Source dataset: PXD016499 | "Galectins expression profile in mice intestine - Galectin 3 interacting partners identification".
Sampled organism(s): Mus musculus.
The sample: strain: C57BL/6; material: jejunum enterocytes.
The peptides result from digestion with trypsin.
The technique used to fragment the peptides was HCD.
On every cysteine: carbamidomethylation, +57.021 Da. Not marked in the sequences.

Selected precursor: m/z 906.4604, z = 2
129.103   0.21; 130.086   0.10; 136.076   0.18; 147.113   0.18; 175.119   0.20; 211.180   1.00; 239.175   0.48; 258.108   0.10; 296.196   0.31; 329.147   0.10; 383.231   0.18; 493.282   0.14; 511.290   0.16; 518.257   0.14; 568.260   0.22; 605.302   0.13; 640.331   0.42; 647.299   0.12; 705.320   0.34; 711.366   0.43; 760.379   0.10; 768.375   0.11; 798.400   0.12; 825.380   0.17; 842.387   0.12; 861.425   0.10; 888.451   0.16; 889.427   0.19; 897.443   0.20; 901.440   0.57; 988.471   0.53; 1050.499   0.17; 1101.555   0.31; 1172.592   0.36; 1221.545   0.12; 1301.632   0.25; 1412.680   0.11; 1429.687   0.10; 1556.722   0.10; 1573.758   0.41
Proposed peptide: (+26)-VLGSQEALSPVHYEEK
Assignment confidence: probable
Modified residues: an acetaldehyde adduct on the N-terminus | Theoretical neutral mass: 1810.9101 Da | Error: -2.1 ppm | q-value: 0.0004 | Protein's organism: Mus musculus | Measured neutral mass: 1810.906 Da
Matched peaks: 211.18 [a2], 901.44 [y7], 988.47 [y8], 239.18 [b2], 711.37 [b7], 640.33 [b6], 1573.76 [y14], 1172.59 [y10], 705.32 [y5], 1101.56 [y9], 296.20 [b3], 1301.63 [y11], 568.26 [y4], 129.10 [y1-H2O], 147.11 [y1], 136.08 [imm Y], 383.23 [b4], 511.29 [b5], 1412.68 [y12-NH3], 130.09 [y1-NH3], 1556.72 [y14-NH3], 258.11 [int(QE)], 329.15 [int(QEA)], 1429.69 [y12], 760.38 [b14-NH3^2]